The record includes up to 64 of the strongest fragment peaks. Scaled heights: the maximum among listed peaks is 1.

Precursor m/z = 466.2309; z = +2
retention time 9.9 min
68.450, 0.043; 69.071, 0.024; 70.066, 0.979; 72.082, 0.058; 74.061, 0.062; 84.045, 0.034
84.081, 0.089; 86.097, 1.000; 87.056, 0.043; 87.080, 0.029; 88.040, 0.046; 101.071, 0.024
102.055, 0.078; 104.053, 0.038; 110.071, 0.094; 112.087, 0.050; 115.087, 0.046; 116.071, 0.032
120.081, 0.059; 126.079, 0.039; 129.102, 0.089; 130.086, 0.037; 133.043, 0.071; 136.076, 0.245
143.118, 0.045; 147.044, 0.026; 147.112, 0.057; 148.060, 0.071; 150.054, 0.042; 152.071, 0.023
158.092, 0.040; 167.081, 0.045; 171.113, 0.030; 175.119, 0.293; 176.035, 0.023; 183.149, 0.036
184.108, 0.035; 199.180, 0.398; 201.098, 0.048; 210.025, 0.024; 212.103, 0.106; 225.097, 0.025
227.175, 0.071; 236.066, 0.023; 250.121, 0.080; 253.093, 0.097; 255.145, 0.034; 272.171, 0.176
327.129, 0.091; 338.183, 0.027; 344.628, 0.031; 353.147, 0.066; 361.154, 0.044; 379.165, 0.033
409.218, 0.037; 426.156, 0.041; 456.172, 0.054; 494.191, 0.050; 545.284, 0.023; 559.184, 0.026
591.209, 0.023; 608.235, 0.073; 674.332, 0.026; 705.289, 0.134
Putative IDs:
* ILPNDECK 0.95
Formula: C39H66N10O14S
Matched intensity: 63%
Bond coverage: 6 of 7
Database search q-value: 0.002
Protein's organism: Homo sapiens
Fragment assignments: {"70.066": "imm. P", "84.045": "imm. E-H2O", "84.081": "imm. K-NH3", "86.097": "imm. L/I", "87.056": "imm. N", "88.040": "imm. D", "102.055": "imm. E", "129.102": "y1-H2O", "130.086": "y1-NH3", "147.112": "y1", "184.108": "int. PN-CO", "199.180": "a2", "212.103": "int. PN", "227.175": "b2", "250.121": "y2", "327.129": "int. PND", "353.147": "y6 2+", "361.154": "y3-H2O", "379.165": "y3", "456.172": "int. PNDE", "494.191": "y4", "559.184": "int. PNDEC", "591.209": "y5-NH3", "608.235": "y5", "705.289": "y6"}

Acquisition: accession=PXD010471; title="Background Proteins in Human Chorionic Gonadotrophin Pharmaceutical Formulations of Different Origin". The biological material was derived from Homo sapiens. Cleavage enzyme: trypsin. Run on Q Exactive, fragmented with HCD.